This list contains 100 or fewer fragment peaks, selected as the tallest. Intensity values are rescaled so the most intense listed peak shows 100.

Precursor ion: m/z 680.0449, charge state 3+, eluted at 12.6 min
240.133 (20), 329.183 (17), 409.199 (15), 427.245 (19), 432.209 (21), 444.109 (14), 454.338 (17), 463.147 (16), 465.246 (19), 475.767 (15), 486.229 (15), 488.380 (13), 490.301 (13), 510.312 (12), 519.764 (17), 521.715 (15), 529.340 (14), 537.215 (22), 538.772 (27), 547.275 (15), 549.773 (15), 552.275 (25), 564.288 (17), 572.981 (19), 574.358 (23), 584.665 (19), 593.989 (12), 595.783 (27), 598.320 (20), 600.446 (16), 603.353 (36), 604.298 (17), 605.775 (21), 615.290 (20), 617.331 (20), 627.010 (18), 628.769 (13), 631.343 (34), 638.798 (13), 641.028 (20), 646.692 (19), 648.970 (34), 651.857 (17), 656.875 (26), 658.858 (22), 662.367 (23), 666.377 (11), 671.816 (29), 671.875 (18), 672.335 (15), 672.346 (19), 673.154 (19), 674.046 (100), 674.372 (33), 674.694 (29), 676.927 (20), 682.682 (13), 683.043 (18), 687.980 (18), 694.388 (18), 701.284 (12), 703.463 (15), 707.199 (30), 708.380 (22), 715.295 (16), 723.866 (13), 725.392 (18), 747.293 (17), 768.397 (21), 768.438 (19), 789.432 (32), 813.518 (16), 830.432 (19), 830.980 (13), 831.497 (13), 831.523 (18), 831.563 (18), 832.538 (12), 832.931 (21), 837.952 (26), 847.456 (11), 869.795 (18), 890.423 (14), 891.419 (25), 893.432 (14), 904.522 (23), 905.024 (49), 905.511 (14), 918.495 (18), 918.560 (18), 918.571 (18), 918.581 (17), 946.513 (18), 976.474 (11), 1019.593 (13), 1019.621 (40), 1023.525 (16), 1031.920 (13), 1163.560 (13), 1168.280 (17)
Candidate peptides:
#1 TEFKANAEKTSGSSIKIVK, probability 0.90
Theoretical neutral mass: 2037.1106 Da; Error: +1.1 ppm; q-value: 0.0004; From protein: ATP synthase F(1) complex subunit epsilon, mitochondrial (Atp5f1e, P56382); Species: Mus musculus; Residues whose order the peaks leave open: T1-E2, K4-E8, G12-S14, I15-V18
What each peak is: 600.45 y(5) | 831.52 y(8) | 918.56 y(9) | 1019.62 y(10) | 510.31 y(10)²⁺ | 574.36 y(11)²⁺ | 830.98 y(16)²⁺ | 904.52 y(17)²⁺ | 603.35 y(17)³⁺ | 891.42 b(8) | 604.30 b(11)²⁺ | 946.51 b(18)²⁺ | 813.52 y(8)-H2O | 552.28 b(10)-NH3²⁺ | 595.78 b(11)-NH3²⁺ | 674.05 prec-H2O³⁺ | 674.37 prec-NH3³⁺ | 329.18 internal AEK | 454.34 internal IKIV | 905.02 y(17)²⁺+i

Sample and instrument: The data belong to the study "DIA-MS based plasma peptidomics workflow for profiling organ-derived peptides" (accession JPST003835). The sample analysed here came from Mus musculus. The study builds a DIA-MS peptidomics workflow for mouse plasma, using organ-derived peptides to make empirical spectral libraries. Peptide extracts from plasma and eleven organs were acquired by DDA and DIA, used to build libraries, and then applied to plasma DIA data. Conditions of this sample: material: liver; extract: endogenous peptide extract. Was there a digestion step? No, the peptides were measured without protease treatment. Recorded on timsTOF HT.